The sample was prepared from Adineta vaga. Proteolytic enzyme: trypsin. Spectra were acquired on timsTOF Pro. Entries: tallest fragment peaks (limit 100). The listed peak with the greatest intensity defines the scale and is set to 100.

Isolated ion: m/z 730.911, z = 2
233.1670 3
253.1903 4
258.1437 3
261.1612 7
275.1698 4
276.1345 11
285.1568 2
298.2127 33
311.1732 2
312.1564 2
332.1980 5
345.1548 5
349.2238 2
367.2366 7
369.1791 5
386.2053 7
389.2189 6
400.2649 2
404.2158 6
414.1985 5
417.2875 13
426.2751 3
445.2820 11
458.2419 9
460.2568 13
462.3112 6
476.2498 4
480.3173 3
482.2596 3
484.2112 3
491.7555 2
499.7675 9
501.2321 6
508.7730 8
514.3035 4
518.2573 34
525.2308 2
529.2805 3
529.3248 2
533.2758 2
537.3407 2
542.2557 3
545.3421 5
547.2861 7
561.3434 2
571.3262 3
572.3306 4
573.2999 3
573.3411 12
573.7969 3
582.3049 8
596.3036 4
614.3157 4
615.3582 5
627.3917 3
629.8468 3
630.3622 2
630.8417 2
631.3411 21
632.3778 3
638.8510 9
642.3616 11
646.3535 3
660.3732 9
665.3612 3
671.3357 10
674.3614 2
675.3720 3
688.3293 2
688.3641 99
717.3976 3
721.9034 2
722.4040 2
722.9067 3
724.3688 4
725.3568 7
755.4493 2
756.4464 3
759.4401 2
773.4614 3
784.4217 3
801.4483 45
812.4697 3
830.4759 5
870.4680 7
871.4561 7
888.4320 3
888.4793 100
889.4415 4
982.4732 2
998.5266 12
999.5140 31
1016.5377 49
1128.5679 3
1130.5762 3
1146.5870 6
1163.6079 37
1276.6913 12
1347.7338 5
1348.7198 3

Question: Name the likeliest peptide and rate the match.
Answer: IALFQSIGLNEQK
Conf.: 0.99

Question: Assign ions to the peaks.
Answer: 275.1698 y2, 404.2158 y3, 518.2573 y4, 631.3411 y5, 688.3641 y6, 801.4483 y7, 888.4793 y8, 1016.5377 y9, 508.7730 y9^2+, 1163.6079 y10, 582.3049 y10^2+, 1276.6913 y11, 638.8510 y11^2+, 1347.7338 y12, 674.3614 y12^2+, 298.2127 b3, 445.2820 b4, 573.3411 b5, 660.3732 b6, 773.4614 b7, 830.4759 b8, 258.1437 y2-17, 386.2053 y3-18, 501.2321 y4-17, 614.3157 y5-17, 671.3357 y6-17, 784.4217 y7-17, 870.4680 y8-18, 871.4561 y8-17, 998.5266 y9-18, 999.5140 y9-17, 499.7675 y9-18^2+, 1146.5870 y10-17, 573.2999 y10-18^2+, 573.7969 y10-17^2+, 629.8468 y11-18^2+, 665.3612 y12-18^2+, 642.3616 b6-18, 755.4493 b7-18, 812.4697 b8-18, 417.2875 a4, 545.3421 a5, 632.3778 a6, 721.9034 p-18^2+, 722.4040 p-17^2+, 233.1670 int(LF-28), 261.1612 int(LF), 276.1345 int(FQ), 285.1568 int(GLN), 332.1980 int(ALF), 389.2189 int(LFQ), 414.1985 int(GLNE), 460.2568 int(ALFQ), 476.2498 int(LFQS), 722.9067 p-17^2+ M+1

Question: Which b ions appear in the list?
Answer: b3, b4, b5, b6, b7 and b8.